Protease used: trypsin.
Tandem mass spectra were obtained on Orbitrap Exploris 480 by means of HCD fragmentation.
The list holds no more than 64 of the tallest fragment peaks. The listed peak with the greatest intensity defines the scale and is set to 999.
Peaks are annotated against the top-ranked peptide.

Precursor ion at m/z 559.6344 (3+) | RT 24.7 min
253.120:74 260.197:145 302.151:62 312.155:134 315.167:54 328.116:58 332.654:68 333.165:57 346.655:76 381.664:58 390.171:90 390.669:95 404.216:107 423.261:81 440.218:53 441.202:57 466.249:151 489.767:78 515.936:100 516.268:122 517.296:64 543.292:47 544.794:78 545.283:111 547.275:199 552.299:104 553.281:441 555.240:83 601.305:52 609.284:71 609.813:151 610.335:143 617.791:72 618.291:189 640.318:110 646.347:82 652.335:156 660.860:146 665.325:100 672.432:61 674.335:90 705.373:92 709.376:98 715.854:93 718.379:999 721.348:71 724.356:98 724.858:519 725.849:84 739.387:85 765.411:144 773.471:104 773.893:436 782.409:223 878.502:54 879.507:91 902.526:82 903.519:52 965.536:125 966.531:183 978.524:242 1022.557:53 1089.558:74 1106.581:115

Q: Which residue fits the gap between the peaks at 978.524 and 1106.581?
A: Measured gap 128.057 versus residue mass 128.059: a match to glutamine (Q).

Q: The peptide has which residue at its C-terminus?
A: K = lysine.

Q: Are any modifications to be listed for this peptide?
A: Modifications to report: none.

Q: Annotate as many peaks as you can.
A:
ion	m/z
y4	404.216
y5	517.296
y6	646.347
y9	978.524
y9++	489.767
y10	1106.581
y11++	610.335
y12++	660.860
y13++	718.379
y14++	782.409
y3-H2O	315.167
y10-NH3	1089.558
y10-H2O++	544.794
y10-NH3++	545.283
y13-H2O++	709.376
y14-NH3++	773.893
b4-H2O	440.218
b4-NH3	441.202

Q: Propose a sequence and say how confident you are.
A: LQDTIQGFKEIAEGK (very strong, 99%)
Probably co-isolated: QVTEDHSLLNDYLK [z=3] - y2 260.197, y3 423.261, y5 652.335, y6 765.411, y7 878.502, y8 965.536